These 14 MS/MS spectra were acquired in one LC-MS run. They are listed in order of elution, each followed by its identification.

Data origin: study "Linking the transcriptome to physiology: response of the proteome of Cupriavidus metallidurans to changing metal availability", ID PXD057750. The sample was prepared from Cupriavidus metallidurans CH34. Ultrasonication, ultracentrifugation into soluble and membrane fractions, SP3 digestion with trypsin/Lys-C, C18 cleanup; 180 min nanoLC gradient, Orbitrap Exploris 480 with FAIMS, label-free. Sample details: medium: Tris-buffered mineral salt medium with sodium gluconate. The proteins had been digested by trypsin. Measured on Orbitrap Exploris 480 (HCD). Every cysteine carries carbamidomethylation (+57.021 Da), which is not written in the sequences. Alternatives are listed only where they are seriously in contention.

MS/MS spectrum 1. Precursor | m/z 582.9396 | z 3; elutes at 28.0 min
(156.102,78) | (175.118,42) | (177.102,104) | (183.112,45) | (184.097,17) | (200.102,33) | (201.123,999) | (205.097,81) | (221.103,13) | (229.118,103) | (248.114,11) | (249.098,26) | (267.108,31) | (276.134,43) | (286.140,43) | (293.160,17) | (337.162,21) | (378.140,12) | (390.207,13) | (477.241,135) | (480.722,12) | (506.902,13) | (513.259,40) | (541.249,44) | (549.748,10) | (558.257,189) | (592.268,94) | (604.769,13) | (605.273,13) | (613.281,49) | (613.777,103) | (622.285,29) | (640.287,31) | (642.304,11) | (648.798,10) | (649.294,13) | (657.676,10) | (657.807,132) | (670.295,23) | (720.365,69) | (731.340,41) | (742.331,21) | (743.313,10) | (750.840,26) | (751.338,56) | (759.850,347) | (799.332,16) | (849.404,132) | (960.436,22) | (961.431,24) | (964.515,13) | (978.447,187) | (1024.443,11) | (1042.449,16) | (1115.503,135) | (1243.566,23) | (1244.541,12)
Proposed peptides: {"DIGFAQHEEKDSNTR": "very high, 99%"}
Formula: C72H111N23O28 | Species: Cupriavidus metallidurans
Annotated peaks: 175.118 y1, 177.102 int. GF-CO, 200.102 int. AQ, 201.123 a2, 205.097 int. GF, 229.118 b2, 249.098 int. HE-H2O, 267.108 int. HE, 276.134 int. GFA, 286.140 b3, 337.162 int. AQH, 390.207 y3, 477.241 y4, 480.722 y8-H2O 2+, 506.902 y13 3+, 549.748 y9-NH3 2+, 558.257 y9 2+, 592.268 y5, 613.281 y10-H2O 2+, 613.777 y10-NH3 2+, 622.285 y10 2+, 648.798 y11-H2O 2+, 649.294 y11-NH3 2+, 657.807 y11 2+, 670.295 b12-H2O 2+, 720.365 y6, 731.340 y12 2+, 750.840 y13-H2O 2+, 759.850 y13 2+, 849.404 y7, 960.436 y8-H2O, 961.431 y8-H2O M+1, 978.447 y8, 1115.503 y9, 1243.566 y10

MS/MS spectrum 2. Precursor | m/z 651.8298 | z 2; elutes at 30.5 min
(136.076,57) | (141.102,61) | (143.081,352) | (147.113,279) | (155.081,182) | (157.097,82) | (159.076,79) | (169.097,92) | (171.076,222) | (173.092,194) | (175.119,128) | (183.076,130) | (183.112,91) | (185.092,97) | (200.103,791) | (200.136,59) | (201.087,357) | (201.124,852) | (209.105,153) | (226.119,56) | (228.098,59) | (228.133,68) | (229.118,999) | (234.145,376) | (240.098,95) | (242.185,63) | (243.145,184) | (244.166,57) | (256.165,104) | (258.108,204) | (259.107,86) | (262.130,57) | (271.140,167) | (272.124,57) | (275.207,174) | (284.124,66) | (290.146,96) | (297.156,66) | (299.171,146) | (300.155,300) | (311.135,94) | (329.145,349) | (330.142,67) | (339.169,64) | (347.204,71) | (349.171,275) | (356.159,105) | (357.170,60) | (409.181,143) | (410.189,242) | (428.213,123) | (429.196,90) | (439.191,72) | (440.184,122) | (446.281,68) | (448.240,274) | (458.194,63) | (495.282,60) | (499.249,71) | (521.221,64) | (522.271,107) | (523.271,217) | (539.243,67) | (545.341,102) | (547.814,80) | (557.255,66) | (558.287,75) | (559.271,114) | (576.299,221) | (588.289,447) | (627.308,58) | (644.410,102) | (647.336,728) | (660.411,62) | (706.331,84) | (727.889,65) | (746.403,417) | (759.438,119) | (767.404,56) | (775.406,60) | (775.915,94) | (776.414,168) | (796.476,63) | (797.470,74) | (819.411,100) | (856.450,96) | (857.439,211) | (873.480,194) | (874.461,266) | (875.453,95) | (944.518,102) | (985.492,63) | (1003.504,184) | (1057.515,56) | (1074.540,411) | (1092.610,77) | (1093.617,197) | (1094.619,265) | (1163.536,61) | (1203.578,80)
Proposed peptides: {"VEAEQVAQVDSK": "very high, 99%"}
Formula: C54H91N15O22 | Species: Cupriavidus metallidurans
Annotated peaks: 147.113 y1, 201.124 a2, 229.118 b2, 234.145 y2, 299.171 int. QVA, 300.155 b3, 311.135 int. AEQ-H2O, 329.145 int. AEQ, 349.171 y3, 428.213 int. AEQV, 429.196 b4, 448.240 y4, 539.243 b5-H2O, 557.255 b5, 558.287 y5-H2O, 559.271 y5-NH3, 576.299 y5, 647.336 y6, 746.403 y7, 856.450 y8-H2O, 857.439 y8-NH3, 874.461 y8, 985.492 y9-H2O, 1003.504 y9, 1057.515 y10-NH3, 1074.540 y10, 1203.578 y11
Probably co-isolated: TGSNANDVVVATR/2 at m/z 652.33, with 159.076 b2, 175.119 y1, 347.204 y3, 545.341 y5, 644.410 y6, 759.438 y7, 873.480 y8, 944.518 y9

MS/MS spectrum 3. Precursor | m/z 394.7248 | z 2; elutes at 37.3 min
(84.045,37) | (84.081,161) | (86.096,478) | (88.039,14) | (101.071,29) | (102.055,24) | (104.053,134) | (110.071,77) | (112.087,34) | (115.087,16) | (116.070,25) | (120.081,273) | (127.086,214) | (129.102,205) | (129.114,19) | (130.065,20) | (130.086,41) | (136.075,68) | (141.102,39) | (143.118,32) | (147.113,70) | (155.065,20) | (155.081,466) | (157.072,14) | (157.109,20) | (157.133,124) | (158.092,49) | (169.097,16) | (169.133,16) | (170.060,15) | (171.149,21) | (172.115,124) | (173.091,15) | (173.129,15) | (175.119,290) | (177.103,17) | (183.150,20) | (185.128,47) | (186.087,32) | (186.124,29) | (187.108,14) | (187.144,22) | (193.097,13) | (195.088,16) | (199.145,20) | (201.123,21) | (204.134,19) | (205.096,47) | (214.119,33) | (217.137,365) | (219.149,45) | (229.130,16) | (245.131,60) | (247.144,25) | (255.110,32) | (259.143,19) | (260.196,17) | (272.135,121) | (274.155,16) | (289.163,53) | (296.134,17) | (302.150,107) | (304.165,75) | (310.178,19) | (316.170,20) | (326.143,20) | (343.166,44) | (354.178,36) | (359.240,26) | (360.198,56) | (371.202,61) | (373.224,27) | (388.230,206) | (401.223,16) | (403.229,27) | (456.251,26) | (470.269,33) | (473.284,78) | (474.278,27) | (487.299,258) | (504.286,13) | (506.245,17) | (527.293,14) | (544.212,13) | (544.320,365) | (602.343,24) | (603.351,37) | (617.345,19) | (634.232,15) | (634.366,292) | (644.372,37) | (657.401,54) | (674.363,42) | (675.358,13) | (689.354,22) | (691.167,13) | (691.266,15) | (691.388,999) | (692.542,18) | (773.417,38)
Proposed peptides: {"MIAIGQR": "high, 95%"}
Formula: C33H61N11O9S | Species: Cupriavidus metallidurans
Annotated peaks: 84.045 imm. Q-NH3, 86.096 imm. L/I, 101.071 imm. Q, 104.053 imm. M, 112.087 imm. R-NH3, 129.114 imm. R, 157.109 y1-H2O, 158.092 y1-NH3, 175.119 y1, 217.137 a2, 245.131 b2, 316.170 b3, 360.198 y3, 456.251 y4-NH3, 473.284 y4, 527.293 y5-NH3, 544.320 y5, 657.401 y6

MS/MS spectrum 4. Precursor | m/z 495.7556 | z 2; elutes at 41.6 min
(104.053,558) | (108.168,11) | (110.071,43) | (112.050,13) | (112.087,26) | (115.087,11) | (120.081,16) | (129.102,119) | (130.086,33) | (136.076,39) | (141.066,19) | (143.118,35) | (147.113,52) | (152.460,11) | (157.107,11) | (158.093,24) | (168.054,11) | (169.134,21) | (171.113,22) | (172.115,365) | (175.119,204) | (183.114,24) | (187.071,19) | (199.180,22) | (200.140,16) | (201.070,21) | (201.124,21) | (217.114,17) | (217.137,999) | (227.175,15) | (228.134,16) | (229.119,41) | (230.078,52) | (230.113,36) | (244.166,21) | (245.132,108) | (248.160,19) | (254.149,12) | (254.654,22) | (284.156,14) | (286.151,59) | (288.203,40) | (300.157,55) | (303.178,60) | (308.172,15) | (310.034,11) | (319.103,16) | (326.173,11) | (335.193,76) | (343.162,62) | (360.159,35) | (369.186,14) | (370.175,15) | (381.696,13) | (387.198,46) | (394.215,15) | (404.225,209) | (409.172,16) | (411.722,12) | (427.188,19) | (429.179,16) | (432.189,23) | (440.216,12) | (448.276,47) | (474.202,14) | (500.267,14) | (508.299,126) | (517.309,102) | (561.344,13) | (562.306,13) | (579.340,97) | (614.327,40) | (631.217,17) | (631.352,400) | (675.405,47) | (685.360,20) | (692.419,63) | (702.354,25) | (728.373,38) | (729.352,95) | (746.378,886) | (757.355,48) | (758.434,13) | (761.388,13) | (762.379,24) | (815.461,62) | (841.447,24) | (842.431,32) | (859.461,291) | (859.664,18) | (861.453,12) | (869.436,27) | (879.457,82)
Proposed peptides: {"MLDNLTQR": "very high, 99%"}
Formula: C40H71N13O14S | Species: Cupriavidus metallidurans
Annotated peaks: 104.053 imm. M, 112.087 imm. R-NH3, 157.107 y1-H2O, 158.093 y1-NH3, 175.119 y1, 200.140 int. NL-CO, 201.124 int. LD-CO, 217.137 a2, 228.134 int. NL, 229.119 int. LD, 230.078 int. DN, 230.113 int. TQ, 245.132 b2, 286.151 y2-NH3, 303.178 y2, 343.162 int. LDN, 360.159 b3, 387.198 y3-NH3, 404.225 y3, 474.202 b4, 517.309 y4, 614.327 y5-NH3, 631.352 y5, 728.373 y6-H2O, 729.352 y6-NH3, 746.378 y6, 841.447 y7-H2O, 842.431 y7-NH3, 859.461 y7
Probably co-isolated: ADLLAPHVR/2 at m/z 496.29, with 187.071 b2, 300.157 b3, 508.299 y4, 579.340 y5, 692.419 y6

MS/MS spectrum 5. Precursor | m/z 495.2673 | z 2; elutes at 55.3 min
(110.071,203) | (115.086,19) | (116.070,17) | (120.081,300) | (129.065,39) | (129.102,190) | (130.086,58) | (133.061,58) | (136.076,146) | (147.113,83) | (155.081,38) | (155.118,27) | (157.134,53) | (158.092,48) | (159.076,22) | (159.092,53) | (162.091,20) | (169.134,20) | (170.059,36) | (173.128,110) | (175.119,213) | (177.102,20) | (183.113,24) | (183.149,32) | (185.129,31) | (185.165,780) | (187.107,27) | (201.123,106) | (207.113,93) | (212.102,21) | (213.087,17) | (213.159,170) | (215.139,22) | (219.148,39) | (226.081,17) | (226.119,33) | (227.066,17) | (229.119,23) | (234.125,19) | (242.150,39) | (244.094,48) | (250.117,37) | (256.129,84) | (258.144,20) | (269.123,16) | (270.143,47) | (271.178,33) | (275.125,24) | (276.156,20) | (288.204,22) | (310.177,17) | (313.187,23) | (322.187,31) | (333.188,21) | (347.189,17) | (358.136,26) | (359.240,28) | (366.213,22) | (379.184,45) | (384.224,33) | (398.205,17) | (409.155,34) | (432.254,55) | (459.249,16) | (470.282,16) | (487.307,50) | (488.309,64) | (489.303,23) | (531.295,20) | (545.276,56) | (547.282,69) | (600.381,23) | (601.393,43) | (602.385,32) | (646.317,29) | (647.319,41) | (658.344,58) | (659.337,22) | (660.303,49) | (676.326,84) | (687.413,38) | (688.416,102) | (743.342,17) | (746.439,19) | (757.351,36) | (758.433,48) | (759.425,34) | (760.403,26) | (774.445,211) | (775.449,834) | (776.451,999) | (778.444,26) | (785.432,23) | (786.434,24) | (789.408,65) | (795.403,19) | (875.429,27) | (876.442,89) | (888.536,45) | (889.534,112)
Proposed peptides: {"LSLEDVSAR": "high, 90%"}
Formula: C41H72N12O16 | Species: Cupriavidus metallidurans
Annotated peaks: 158.092 y1-NH3, 173.128 a2, 175.119 y1, 183.113 b2-H2O, 201.123 b2, 333.188 y3, 432.254 y4, 547.282 y5, 676.326 y6, 789.408 y7, 876.442 y8
Probably co-isolated: VISSIQALR/2 at m/z 493.80, with 213.159 b2, 288.204 y2, 359.240 y3, 600.381 y5, 687.413 y6, 774.445 y7

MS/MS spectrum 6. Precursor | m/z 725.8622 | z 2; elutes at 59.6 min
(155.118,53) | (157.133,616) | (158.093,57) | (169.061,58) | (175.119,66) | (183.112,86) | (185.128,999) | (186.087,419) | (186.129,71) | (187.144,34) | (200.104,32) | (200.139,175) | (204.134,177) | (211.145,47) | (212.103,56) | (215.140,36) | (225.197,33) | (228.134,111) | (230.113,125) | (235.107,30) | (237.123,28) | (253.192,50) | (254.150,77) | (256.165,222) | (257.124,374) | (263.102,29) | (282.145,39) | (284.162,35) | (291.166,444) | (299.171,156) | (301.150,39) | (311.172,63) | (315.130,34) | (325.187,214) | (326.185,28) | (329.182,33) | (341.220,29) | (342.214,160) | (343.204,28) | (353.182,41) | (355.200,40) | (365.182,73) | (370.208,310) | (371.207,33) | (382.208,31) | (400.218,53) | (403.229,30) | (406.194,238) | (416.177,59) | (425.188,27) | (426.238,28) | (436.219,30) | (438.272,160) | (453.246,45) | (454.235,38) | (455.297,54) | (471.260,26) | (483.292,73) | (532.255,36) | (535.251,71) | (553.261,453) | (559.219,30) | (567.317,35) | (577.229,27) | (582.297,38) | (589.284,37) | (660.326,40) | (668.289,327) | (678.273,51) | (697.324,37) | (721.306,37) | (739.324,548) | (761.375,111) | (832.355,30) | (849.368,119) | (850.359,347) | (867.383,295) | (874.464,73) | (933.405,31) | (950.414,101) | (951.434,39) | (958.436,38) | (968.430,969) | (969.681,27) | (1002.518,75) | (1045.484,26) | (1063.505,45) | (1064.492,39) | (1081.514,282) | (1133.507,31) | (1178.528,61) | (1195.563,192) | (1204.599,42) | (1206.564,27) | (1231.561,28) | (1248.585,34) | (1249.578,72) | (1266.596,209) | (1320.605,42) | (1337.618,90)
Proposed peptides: {"IAANLTQADFDSGK": "very high, 99%"}
Formula: C62H99N17O23 | Species: Cupriavidus metallidurans
Annotated peaks: 157.133 a2, 158.093 int. AN-CO, 185.128 b2, 186.087 int. AN, 186.129 b2 M+1, 187.144 int. LT-CO, 200.104 int. QA, 200.139 int. NL-CO, 204.134 y2, 212.103 int. TQ-H2O, 215.140 int. LT, 228.134 int. NL, 230.113 int. TQ, 235.107 int. DF-CO, 256.165 b3, 257.124 int. AAN, 263.102 int. DF, 291.166 y3, 299.171 int. ANL, 301.150 int. TQA, 311.172 int. NLT-H2O, 315.130 int. QAD, 329.182 int. NLT, 342.214 a4, 353.182 b4-NH3, 370.208 b4, 400.218 int. ANLT, 406.194 y4, 416.177 int. TQAD, 425.188 y8-H2O 2+, 455.297 a5, 483.292 b5, 532.255 y10-H2O 2+, 535.251 y5-H2O, 553.261 y5, 567.317 b6-NH3, 668.289 y6, 739.324 y7, 849.368 y8-H2O, 850.359 y8-NH3, 867.383 y8, 950.414 y9-H2O, 968.430 y9, 1063.505 y10-H2O, 1064.492 y10-NH3, 1081.514 y10, 1178.528 y11-NH3, 1195.563 y11, 1248.585 y12-H2O, 1249.578 y12-NH3, 1266.596 y12, 1320.605 y13-NH3

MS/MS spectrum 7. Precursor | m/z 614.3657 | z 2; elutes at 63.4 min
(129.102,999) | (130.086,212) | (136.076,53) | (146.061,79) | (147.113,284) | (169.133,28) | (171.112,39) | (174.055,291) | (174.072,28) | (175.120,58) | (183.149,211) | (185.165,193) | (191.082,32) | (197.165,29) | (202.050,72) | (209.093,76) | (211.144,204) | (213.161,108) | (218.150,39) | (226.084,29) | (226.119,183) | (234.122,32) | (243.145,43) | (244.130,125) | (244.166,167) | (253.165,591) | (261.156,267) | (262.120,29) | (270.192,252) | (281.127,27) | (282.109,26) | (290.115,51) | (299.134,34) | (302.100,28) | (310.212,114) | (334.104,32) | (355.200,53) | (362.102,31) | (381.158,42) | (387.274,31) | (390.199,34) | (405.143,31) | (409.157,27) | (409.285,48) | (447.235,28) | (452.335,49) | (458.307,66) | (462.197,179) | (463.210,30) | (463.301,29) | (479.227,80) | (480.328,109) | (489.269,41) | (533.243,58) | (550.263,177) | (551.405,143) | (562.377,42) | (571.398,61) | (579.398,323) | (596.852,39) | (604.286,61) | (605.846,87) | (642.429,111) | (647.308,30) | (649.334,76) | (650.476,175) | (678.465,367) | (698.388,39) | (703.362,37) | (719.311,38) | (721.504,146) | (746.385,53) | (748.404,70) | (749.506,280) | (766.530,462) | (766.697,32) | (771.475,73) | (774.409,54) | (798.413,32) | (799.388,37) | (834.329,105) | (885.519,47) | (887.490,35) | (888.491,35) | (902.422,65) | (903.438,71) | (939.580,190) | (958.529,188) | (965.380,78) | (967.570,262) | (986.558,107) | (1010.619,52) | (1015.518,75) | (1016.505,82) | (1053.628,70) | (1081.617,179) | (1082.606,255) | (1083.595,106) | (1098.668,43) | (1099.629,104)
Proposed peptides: {"KIVLAVDVGDAK": "high, 90%"}
Formula: C55H98N14O17 | Species: Cupriavidus metallidurans
Annotated peaks: 129.102 y1-H2O, 130.086 y1-NH3, 147.113 y1, 218.150 y2, 390.199 y4, 489.269 y5, 604.286 y6, 605.846 precursor-NH3 2+, 703.362 y7, 774.409 y8, 887.490 y9, 888.491 y9 M+1, 986.558 y10, 1053.628 a11, 1081.617 b11, 1082.606 y11-NH3, 1099.629 y11
Probably co-isolated: ENTNEALALVR/2 at m/z 615.33, with 175.120 y1, 387.274 y3, 458.307 y4, 642.429 y6, 771.475 y7, 885.519 y8

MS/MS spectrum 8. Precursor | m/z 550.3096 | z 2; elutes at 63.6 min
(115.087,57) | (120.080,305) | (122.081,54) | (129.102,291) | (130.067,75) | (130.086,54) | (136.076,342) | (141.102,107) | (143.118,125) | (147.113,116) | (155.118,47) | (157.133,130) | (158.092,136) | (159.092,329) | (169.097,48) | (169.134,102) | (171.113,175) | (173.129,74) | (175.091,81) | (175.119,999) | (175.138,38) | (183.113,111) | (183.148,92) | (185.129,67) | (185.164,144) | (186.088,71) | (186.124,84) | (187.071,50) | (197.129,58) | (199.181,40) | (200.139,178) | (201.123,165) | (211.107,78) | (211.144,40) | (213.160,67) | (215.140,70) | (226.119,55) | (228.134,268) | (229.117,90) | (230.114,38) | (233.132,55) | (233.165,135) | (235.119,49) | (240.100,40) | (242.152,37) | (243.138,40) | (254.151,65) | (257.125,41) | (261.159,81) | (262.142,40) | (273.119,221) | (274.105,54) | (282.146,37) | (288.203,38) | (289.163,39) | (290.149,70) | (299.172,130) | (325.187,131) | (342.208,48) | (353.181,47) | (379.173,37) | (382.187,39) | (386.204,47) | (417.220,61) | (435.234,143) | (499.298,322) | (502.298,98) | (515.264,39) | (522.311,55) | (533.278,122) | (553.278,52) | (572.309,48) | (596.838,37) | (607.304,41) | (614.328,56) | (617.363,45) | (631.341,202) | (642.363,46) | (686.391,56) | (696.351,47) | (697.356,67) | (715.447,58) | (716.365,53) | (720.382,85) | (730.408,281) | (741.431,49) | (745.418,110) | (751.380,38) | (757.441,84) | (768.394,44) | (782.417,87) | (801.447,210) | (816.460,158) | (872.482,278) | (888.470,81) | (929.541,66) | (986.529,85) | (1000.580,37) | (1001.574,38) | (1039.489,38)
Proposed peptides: {"LNAAVELVDR": "very high, 99%"}
Formula: C47H82N14O16 | Species: Cupriavidus metallidurans
Annotated peaks: 158.092 y1-NH3, 175.119 y1, 200.139 a2, 211.107 b2-NH3, 228.134 b2, 242.152 int. AAV, 257.125 int. NAA, 273.119 y2-NH3, 282.146 b3-NH3, 290.149 y2, 299.172 b3, 353.181 b4-NH3, 502.298 y4, 631.341 y5, 730.408 y6, 801.447 y7, 872.482 y8, 986.529 y9
Probably co-isolated: VALAQEIVTR/2 at m/z 550.33, with 171.113 b2, 617.363 y5, 745.418 y6, 816.460 y7, 929.541 y8, 1000.580 y9

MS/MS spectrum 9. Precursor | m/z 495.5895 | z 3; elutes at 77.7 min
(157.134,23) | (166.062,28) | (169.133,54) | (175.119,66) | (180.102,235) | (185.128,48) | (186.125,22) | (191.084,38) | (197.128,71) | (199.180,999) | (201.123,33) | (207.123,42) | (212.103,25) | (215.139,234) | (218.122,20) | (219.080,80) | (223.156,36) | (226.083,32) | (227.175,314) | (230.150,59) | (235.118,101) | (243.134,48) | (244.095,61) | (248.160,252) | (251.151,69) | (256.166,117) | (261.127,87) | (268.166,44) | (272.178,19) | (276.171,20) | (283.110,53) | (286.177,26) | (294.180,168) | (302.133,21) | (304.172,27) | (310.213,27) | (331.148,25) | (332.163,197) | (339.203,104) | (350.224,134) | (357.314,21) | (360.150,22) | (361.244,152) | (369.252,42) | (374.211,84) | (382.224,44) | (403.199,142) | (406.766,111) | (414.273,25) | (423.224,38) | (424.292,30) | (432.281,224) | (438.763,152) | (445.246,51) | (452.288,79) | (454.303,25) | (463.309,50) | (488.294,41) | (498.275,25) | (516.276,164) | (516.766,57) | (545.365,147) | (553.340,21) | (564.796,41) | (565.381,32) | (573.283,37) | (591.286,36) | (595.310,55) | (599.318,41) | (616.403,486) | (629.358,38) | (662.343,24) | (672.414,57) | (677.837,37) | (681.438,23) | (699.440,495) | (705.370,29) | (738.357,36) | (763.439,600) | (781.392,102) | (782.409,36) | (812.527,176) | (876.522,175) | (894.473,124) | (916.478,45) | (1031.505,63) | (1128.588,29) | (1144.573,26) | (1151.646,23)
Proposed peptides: {"LENPHLWTAEFK": "high, 90%"}
Formula: C70H101N17O19 | Species: Cupriavidus metallidurans
Annotated peaks: 215.139 a2, 243.134 b2, 276.171 y2-H2O, 294.180 y2, 423.224 y3, 516.276 y8 2+, 564.796 y9 2+, 573.283 b5-H2O, 591.286 b5, 595.310 y5, 781.392 y6, 894.473 y7, 1128.588 y9
Probably co-isolated: ILM(+15.99)ALALTK/2 at m/z 495.31, with 227.175 b2, 248.160 y2, 361.244 y3, 374.211 b3, 432.281 y4, 445.246 b4, 545.365 y5, 616.403 y6, 763.439 y7, 876.522 y8

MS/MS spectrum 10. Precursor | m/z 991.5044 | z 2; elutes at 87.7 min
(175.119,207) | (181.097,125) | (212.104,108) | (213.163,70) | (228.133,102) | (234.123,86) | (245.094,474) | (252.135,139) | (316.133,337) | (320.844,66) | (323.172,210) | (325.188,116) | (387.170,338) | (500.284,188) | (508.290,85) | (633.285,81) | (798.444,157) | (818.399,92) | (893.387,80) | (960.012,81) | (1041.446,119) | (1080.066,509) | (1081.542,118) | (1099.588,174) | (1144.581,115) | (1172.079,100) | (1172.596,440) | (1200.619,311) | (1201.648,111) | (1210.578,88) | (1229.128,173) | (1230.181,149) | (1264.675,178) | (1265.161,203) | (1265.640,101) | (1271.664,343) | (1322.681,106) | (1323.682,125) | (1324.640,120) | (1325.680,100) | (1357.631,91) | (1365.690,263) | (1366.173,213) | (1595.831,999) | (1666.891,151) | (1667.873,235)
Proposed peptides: {"M(+15.99)PAAPNIATTAEQGLPEVR": "very high, 99%"}
Formula: C84H140N24O29S | Species: Cupriavidus metallidurans
Annotated peaks: 175.119 y1, 181.097 b2-CH4SO, 212.104 int. PN, 228.133 int. NI, 245.094 b2, 252.135 b3-CH4SO, 316.133 b3, 323.172 b4-CH4SO, 325.188 int. PNI, 387.170 b4, 500.284 y4, 798.444 y7, 1099.588 y10, 1200.619 y11, 1271.664 y12, 1595.831 y15, 1666.891 y16

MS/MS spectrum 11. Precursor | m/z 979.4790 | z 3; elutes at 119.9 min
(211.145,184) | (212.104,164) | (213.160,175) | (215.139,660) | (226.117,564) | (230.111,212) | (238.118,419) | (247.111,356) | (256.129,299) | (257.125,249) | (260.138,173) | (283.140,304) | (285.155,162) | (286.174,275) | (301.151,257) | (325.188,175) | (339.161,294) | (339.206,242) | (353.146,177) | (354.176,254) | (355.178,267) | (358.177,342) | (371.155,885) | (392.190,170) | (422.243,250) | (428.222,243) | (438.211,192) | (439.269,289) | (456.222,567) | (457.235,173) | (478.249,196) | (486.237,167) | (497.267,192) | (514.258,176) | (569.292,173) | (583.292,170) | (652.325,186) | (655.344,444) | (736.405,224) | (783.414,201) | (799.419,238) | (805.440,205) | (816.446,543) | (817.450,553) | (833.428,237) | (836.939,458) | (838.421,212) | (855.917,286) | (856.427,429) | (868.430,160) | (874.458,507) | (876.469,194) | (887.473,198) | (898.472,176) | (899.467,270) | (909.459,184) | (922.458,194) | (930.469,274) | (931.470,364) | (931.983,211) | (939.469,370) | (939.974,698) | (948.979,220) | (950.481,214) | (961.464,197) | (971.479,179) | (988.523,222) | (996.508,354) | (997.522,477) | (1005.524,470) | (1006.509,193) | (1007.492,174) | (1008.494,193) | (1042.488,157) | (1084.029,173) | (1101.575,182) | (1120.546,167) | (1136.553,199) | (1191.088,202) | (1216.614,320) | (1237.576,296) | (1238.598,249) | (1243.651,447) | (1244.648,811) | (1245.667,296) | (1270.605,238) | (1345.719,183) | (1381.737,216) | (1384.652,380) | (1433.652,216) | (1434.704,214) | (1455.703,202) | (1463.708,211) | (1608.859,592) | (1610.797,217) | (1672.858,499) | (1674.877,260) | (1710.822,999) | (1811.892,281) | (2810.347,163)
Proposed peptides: {"TLATQAGQPAWTPSAAFTESSHLAAYMK": "high, 90%"}
Formula: C131H198N34O41S | Species: Cupriavidus metallidurans
Annotated peaks: 215.139 b2, 286.174 b3, 497.267 b5-H2O, 569.292 b6-NH3, 583.292 y5, 833.428 y7, 855.917 y16 2+, 922.458 b10-NH3, 1007.492 y9, 1008.494 y9 M+1, 1136.553 y10, 1237.576 y11, 1384.652 y12, 1455.703 y13, 1463.708 b15-H2O, 1710.822 y16, 1811.892 y17

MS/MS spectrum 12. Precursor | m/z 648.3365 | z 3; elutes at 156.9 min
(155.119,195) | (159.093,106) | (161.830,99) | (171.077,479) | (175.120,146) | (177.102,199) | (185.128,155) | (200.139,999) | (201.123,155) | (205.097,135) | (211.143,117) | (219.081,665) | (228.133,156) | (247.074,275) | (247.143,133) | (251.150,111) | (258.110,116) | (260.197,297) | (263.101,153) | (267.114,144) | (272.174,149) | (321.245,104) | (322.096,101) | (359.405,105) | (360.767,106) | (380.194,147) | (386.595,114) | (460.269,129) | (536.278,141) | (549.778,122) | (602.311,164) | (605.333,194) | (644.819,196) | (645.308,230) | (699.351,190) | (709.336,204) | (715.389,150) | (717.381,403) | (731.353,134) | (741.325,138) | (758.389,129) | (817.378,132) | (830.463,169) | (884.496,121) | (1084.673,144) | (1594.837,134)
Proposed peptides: {"DMQFVLHELLGAEAELK": "high, 90%"}
Formula: C87H139N21O27S | Species: Cupriavidus metallidurans
Annotated peaks: 219.081 a2, 247.074 b2, 258.110 int. GAE, 260.197 y2, 380.194 int. LHE, 460.269 y4, 605.333 y11 2+, 717.381 y7, 830.463 y8

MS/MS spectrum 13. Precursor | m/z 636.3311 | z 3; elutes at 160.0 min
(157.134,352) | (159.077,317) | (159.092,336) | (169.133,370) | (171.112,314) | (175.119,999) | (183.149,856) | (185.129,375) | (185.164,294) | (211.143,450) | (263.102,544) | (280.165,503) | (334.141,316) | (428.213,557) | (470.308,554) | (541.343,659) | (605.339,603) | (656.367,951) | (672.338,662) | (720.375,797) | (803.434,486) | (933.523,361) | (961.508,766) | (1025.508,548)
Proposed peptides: {"LGDAALMPLSAFDAVLM(+15.99)R": "high, 90%"}
Formula: C84H139N21O25S2 | Species: Cupriavidus metallidurans
Annotated peaks: 171.112 b2, 175.119 y1, 334.141 int. AFD, 428.213 b5, 470.308 y4-CH4SO, 541.343 y5-CH4SO, 605.339 y5, 672.338 b7, 720.375 y6, 961.508 y9-CH4SO, 1025.508 y9

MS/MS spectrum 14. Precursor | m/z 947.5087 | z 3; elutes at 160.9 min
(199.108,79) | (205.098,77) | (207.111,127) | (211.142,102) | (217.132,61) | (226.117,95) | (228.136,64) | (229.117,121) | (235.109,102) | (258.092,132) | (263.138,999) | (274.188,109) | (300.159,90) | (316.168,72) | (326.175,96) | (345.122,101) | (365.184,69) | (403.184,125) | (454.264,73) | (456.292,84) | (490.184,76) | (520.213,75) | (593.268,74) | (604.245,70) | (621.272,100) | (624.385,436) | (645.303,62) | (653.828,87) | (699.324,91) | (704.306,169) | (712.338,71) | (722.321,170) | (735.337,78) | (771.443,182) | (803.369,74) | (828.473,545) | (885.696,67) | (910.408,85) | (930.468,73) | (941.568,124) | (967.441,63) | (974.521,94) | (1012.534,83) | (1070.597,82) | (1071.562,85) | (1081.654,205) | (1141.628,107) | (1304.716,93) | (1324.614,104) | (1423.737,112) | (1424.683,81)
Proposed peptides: {"DKPIPMNIDGATAVIYAELGFPAPLAR": "high, 90%"}
Formula: C130H206N32O37S | Species: Cupriavidus metallidurans
Annotated peaks: 226.117 b2-H2O, 316.168 int. FPA, 454.264 b4, 456.292 y4, 624.385 y6, 653.828 b13-H2O 2+, 771.443 y7, 828.473 y8, 941.568 y9, 1070.597 y10, 1071.562 y21-NH3 2+, 1141.628 y11, 1304.716 y12, 1423.737 b14